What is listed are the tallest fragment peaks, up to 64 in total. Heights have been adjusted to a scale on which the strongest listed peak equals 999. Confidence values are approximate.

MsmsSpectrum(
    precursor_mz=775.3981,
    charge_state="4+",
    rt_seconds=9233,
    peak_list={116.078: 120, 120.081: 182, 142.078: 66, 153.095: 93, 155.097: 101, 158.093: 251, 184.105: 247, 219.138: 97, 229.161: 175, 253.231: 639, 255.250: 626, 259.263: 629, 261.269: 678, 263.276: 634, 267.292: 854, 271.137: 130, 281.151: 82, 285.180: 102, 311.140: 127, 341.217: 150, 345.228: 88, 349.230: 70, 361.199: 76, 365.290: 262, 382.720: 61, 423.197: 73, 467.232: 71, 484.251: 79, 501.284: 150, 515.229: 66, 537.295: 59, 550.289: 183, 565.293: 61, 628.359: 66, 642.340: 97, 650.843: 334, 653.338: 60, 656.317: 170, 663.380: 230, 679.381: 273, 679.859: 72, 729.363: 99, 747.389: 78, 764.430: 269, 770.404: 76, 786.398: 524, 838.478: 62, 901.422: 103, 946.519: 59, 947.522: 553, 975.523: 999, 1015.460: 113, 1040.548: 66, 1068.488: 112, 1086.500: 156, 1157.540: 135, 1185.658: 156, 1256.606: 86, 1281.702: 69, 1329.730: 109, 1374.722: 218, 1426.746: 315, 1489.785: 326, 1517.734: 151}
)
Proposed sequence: (tmtpro)-NMITGT(-h2o)APLDGC(cam)ILVVAANDGPMPQTR, probability 85%
Modified residues: a TMTpro tag on the N-terminus, dehydration on T6 and carbamidomethylation on C12 | Precursor mass error: -1.6 ppm | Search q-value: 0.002
Explained peaks: 158.093 [y1-NH3]; 341.217 [VVAA internal]; 484.251 [y4-NH3]; 501.284 [y4]; 550.289 [b2]; 663.380 [b3]; 729.363 [y6]; 747.389 [b4-NH3]; 764.430 [b4]; 786.398 [y7]; 901.422 [y8]; 975.523 [b7]; 1015.460 [y9]; 1068.488 [y10-H2O]; 1086.500 [y10]; 1157.540 [y11]; 1185.658 [b9]; 1256.606 [y12]; 1517.734 [b12]

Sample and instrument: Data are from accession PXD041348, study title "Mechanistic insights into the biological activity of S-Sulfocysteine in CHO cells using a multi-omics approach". The sample analysed here came from Cricetulus griseus. Proteins were subjected to digestion with trypsin. Measured on timsTOF Pro.